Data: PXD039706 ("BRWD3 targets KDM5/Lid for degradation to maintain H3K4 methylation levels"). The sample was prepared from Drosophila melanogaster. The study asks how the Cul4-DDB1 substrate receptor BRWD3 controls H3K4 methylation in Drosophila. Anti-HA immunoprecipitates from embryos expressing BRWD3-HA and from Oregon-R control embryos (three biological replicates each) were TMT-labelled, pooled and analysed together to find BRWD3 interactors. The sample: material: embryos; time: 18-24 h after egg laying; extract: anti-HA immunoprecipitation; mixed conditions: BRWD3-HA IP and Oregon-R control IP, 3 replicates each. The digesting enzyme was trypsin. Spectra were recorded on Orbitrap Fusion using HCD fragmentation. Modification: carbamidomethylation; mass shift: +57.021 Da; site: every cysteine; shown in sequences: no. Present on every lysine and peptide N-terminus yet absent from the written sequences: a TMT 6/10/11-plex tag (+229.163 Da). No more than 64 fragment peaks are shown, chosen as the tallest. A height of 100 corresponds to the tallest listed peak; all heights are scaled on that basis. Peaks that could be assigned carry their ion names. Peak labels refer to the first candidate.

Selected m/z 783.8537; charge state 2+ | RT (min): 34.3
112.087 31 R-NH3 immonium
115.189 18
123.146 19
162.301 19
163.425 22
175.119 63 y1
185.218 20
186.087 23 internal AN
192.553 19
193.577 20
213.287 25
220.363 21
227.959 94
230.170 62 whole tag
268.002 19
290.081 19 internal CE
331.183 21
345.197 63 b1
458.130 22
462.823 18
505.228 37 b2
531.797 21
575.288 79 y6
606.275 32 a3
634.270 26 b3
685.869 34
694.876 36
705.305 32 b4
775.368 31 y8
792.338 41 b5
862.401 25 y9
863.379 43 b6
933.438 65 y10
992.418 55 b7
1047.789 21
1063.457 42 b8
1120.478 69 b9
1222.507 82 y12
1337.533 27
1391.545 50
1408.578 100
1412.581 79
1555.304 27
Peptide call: DCEASAEAGANSR (confidence 99%)
Molecular formula: C57[13C]4H100N19[15N]O26S
Calculated monoisotopic mass: 1565.6943 Da
Intensity explained: 55%
Cleavages seen: 10 of 12
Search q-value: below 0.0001
Protein: Nuclear pore complex protein Nup205 (Nup205, Q8IQV9)
Position in protein: 1297-1309
Species: Drosophila melanogaster
Residues whose order the peaks leave open: A10-S12